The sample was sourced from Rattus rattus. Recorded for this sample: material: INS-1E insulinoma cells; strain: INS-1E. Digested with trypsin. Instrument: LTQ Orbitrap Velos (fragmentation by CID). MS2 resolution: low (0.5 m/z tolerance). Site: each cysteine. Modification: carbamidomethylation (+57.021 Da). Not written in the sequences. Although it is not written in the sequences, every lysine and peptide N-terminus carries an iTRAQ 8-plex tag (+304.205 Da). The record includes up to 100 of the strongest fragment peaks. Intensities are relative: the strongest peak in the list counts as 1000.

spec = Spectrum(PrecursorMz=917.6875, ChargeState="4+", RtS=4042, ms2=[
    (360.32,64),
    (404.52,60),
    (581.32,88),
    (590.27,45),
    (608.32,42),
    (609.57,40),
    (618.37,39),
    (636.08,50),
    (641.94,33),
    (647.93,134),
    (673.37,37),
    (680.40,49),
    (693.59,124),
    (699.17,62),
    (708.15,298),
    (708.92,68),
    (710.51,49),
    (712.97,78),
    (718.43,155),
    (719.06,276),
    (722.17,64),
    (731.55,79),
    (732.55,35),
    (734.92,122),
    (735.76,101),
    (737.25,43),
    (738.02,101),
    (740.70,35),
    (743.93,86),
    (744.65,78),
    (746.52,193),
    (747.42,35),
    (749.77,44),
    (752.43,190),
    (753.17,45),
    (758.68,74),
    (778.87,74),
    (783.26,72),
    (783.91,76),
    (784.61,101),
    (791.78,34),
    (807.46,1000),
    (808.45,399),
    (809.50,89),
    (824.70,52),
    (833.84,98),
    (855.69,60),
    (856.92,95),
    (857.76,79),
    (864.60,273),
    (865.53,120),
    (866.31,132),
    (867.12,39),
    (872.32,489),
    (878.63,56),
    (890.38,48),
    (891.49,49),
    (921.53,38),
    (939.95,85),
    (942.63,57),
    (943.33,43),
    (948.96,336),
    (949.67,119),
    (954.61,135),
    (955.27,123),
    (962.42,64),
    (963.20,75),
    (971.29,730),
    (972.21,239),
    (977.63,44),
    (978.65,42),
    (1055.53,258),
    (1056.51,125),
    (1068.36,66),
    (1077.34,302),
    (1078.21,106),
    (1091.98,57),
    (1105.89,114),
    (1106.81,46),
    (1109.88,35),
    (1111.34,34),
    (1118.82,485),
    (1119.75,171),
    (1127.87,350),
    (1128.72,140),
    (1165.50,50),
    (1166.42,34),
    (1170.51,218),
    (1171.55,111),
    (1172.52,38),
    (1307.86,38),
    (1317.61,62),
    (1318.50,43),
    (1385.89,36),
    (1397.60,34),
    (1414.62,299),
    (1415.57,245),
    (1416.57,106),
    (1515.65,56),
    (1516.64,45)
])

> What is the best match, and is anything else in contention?
GAGGALFVHRDTPENNPDTPFDFTPENYER, confident, 99%

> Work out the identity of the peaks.
y4 581.32
b5 618.37
b16^3 647.93
b11^2 693.59
y11^2 708.15
y5 710.51
b18^3 718.43
b6 731.55
b6 M+1 732.55
b12^2 743.93
b19^3 752.43
b20^3 784.61
y6 807.46
y6 M+1 808.45
b21^3 833.84
b14^2 856.92
y14^2 864.60
b7 878.63
y7-H2O 890.38
y15^2 921.53
a8 949.67
b24^3 954.61
b16^2 971.29
b8 977.63
y8 1055.53
y8 M+1 1056.51
b18^2 1077.34
b19-H2O^2 1118.82
b19^2 1127.87
y9 1170.51
y9 M+1 1171.55
y10 1317.61
y10 M+1 1318.50
b11 1385.89
y11-NH3 1397.60
y11 1414.62
y11 M+1 1415.57
y12 1515.65
y12 M+1 1516.64

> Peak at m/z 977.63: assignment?
Peak at m/z 977.63, assigned b8: the first 8 residues (GAGGALFV), charge 1+.

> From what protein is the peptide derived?
NADH dehydrogenase [ubiquinone] flavoprotein 2, mitochondrial (Ndufv2, P19234, Rattus norvegicus), residues 32 to 61.

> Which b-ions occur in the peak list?
b5, b6, b7, b8, b11, b12, b14, b16, b18, b19, b20, b21 and b24.

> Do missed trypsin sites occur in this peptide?
Yes; the enzyme missed 1, after R10.